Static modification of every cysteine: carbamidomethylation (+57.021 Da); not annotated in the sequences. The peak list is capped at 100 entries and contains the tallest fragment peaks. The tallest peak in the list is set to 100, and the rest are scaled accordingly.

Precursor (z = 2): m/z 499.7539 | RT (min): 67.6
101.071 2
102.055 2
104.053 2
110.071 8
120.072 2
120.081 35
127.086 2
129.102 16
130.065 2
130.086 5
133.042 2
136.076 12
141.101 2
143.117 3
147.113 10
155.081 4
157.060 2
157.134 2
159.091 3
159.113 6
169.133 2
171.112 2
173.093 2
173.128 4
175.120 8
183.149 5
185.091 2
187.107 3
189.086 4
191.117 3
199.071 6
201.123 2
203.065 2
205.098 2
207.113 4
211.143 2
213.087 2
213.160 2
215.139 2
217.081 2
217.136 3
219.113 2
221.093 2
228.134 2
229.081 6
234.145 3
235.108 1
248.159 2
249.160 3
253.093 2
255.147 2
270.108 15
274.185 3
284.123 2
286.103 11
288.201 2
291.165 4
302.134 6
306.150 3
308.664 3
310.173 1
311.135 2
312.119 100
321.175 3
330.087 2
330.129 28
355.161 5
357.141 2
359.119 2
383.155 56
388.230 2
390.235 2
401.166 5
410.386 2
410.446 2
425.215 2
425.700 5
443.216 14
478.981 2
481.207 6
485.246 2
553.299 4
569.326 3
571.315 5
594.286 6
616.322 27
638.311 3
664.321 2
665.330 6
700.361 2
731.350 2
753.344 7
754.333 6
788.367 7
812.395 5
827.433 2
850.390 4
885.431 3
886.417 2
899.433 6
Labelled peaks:
* 120.081 = immonium F
* 129.102 = y1-H2O
* 130.086 = y1-NH3
* 133.042 = immonium C(cam)
* 147.113 = y1
* 159.113 = a2
* 187.107 = b2
* 234.145 = y2
* 321.175 = y3
* 481.207 = y4
* 594.286 = y5
* 665.330 = y6
* 812.395 = y7
* 899.433 = y8
Candidate peptides:
- VSFALCSSK [0.99]
Calculated monoisotopic mass: 997.4903 Da; Precursor error: +3.0 ppm; From protein: BTB domain-containing protein (DPMN_179128, A0A9D4IKH7); Position in protein: 393-401; Neutral mass: 997.493 Da; Stretches of unproven order: none

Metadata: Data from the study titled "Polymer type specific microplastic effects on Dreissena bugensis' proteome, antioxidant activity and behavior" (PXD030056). Organism(s): Dreissena rostriformis bugensis. Quagga mussels (Dreissena bugensis) were exposed for nine days to microplastic particles of polyamide, polyethylene terephthalate, polystyrene or polylactic acid, or to ground mussel shell as a natural particle control. Behaviour, antioxidant enzyme activity and the digestive gland proteome were compared between exposure groups. Experimental condition: material: digestive gland. enzyme=trypsin. Tandem mass spectra were obtained on Q Exactive HF-X.